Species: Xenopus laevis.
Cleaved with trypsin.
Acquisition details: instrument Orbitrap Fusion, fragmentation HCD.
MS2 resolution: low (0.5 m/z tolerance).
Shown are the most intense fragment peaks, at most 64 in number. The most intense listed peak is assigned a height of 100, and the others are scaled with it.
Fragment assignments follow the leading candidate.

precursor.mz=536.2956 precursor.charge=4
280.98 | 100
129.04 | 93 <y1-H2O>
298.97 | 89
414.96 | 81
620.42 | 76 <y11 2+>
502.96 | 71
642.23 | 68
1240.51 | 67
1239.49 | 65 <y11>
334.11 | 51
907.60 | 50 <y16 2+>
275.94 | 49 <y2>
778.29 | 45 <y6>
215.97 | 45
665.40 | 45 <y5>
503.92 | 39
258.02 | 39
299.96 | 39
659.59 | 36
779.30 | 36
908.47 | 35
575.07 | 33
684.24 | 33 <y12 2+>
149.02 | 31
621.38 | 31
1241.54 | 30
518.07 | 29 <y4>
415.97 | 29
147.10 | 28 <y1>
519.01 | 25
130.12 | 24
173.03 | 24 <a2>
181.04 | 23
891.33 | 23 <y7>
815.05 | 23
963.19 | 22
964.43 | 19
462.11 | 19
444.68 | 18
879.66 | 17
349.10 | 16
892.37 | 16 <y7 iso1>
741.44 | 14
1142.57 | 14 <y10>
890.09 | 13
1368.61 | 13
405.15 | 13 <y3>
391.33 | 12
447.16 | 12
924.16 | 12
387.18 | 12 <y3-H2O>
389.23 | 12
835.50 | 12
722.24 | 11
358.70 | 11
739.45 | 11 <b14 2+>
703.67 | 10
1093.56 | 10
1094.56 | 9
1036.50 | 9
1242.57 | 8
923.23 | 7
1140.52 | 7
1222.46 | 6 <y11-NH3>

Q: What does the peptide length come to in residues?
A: 19 residues long.

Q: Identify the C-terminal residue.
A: Lysine (K)

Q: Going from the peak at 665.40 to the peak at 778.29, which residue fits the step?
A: Observed difference: 112.89. Matching residue: leucine or isoleucine (L/I). Residue mass: 113.08.

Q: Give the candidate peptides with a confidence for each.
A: ISQGEFLKPGGHILFLEEK
Probability correct: 0.99

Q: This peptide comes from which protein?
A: GB1/RHD3-type G domain-containing protein (Q6DCG7), residues 422 to 440.

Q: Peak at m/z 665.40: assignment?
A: The m/z 665.40 peak is y5, meaning the last 5 residues (FLEEK), charge 1+.